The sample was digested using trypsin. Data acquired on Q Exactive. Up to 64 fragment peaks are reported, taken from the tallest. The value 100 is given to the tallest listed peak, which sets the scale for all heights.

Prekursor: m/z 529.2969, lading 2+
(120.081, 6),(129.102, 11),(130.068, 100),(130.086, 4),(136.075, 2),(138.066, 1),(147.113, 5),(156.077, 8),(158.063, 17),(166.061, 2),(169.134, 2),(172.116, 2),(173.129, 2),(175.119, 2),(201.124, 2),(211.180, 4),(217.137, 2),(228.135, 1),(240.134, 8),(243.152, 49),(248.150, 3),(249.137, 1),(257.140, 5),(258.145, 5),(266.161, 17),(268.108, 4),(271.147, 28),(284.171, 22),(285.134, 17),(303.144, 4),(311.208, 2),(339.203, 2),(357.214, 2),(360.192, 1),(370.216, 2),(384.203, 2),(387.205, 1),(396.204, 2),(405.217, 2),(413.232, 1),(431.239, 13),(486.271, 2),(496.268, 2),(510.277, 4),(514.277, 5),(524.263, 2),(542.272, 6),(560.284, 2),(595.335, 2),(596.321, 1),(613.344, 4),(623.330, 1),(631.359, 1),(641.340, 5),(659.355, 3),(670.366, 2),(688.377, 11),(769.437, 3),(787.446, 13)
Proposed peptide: [Delta:H(2)C(2)]-MLVGTVFHK - 0.90
Error: +0.2 ppm; Bond coverage: 7 of 8; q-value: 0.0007; Order taken from the database: T5-V6
Peak identities:
120.081 immonium F
129.102 y1-18
130.068 a1
130.086 y1-17
147.113 y1
158.063 b1
173.129 internal TV-28
201.124 internal TV
240.134 internal VGT-18
243.152 a2
257.140 internal FH-28
258.145 internal VGT
266.161 y2-18
271.147 b2
284.171 y2
285.134 internal FH
357.214 internal VGTV
370.216 b3
384.203 internal VFH
413.232 y3-18
431.239 y3
510.277 b5-18
613.344 y5-18
631.359 y5
670.366 y6-18
688.377 y6
769.437 y7-18
787.446 y7